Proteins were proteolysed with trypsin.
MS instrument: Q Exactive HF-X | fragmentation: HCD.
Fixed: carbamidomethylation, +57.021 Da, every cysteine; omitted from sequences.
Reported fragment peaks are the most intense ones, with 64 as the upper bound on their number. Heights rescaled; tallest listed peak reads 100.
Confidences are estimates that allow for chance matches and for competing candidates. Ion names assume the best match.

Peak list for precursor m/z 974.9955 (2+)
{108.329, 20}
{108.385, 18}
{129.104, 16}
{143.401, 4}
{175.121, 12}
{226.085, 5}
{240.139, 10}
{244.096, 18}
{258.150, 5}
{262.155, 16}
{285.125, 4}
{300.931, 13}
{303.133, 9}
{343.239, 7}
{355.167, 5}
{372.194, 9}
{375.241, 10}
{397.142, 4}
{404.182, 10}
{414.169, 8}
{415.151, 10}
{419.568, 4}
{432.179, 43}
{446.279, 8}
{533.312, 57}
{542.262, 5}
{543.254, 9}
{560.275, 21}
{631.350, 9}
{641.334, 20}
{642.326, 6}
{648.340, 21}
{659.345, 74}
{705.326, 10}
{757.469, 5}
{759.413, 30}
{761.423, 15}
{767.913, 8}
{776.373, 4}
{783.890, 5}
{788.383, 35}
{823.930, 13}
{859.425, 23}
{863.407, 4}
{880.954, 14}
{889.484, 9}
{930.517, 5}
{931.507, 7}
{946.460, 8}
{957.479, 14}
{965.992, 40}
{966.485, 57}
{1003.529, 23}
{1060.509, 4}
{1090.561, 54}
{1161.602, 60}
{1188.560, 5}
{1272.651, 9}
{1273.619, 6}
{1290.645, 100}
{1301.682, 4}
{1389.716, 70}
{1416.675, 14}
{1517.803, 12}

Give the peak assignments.
y1 +R 175.121, y2 +S 262.155, y3 +L 375.241, y4 +A 446.279, y5 +S 533.312, y6 +D 648.340, y7 +L 761.423, y8 +Q 889.484, y9 +N 1003.529, y10 +S 1090.561, y11 +A 1161.602, y12 +E 1290.645, y13 +V 1389.716, y14 +K 1517.803, y14++ 759.413, y15++ +E 823.930, y16++ +N 880.954, b3 +STN 303.133, b4 +E 432.179, b5 +K 560.275, b6 +V 659.345, b7 +E 788.383, b8 +A 859.425, b9 +S 946.460, b10 +N 1060.509, b11 +Q 1188.560, b13 +LD 1416.675, y12-NH3 1273.619, b3-H2O 285.125, b4-H2O 414.169, b4-NH3 415.151, b5-H2O 542.262, b5-NH3 543.254, b6-H2O 641.334, b12-H2O++ 642.326, a4 404.182, a6 631.350, prec-H2O++ 965.992, prec-NH3++ 966.485, internal NE-H2O 226.085, internal EK-H2O 240.139, internal NE 244.096, internal EK 258.150, internal NEK 372.194

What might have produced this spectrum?
STNEKVEASNQLDSALSR
Posterior probability: 0.99

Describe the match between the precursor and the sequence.
Against the calculated m/z of 974.9822, the error is +13.7 ppm.

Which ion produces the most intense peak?
That peak, m/z 1290.645, is y12: the last 12 residues (EASNQLDSALSR), charge 1+.